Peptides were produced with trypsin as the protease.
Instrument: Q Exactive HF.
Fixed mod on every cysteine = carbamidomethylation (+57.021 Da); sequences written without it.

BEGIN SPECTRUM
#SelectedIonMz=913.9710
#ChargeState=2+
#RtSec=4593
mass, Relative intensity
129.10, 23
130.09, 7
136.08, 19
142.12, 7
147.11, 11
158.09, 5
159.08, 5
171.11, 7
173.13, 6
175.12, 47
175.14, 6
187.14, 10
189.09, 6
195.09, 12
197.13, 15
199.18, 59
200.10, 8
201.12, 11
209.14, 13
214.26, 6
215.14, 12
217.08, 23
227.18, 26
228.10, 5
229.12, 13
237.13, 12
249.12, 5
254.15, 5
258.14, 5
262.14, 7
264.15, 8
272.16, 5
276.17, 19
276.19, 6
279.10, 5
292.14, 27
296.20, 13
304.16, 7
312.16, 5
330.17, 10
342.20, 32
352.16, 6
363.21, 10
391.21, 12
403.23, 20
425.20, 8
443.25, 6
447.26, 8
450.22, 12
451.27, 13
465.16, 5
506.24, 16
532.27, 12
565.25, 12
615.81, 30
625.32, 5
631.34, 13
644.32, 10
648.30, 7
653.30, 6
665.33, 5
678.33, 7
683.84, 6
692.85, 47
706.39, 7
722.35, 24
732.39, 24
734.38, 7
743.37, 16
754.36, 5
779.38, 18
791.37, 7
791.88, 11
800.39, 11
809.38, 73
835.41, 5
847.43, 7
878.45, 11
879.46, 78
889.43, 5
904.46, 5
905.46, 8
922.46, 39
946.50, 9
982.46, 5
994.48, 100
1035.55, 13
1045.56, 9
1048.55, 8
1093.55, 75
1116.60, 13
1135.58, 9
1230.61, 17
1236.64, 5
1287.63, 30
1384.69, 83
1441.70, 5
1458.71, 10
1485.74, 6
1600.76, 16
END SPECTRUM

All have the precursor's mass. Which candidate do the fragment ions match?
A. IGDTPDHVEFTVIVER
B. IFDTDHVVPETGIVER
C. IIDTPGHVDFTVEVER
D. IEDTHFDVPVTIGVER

C (IIDTPGHVDFTVEVER). Ion types: b and y; matched: 4 for A, 3 for B, 22 for C and 3 for D.

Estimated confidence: near certain, 99%
Labelled peaks:
- y1, 175.12
- y2, 304.16
- y3, 403.23
- y4, 532.27
- y5, 631.34
- y6, 732.39
- y7, 879.46
- y8, 994.48
- y9, 1093.55
- y10, 1230.61
- y10 2+, 615.81
- y11, 1287.63
- y11 2+, 644.32
- y12, 1384.69
- y12 2+, 692.85
- y13, 1485.74
- y13 2+, 743.37
- y14, 1600.76
- b2, 227.18
- b3, 342.20
- b4, 443.25
- b7, 734.38
- y1-NH3, 158.09
- y12-H2O 2+, 683.84
- y14-H2O 2+, 791.88
- a2, 199.18
- a7, 706.39
- parent-NH3 2+, 905.46
- internal-TV-CO, 173.13
- internal-DT-CO, 189.09
- internal-GH, 195.09
- internal-TV, 201.12
- internal-HV-CO, 209.14
- internal-DT, 217.08
- internal-ID, 229.12
- internal-HV, 237.13
- internal-FT, 249.12
- internal-PGH, 292.14
- internal-IDT-H2O, 312.16
- internal-IDT, 330.17
- internal-HVD, 352.16
- internal-PGHV, 391.21
- internal-PGHVD, 506.24
- internal-PGHVDF, 653.30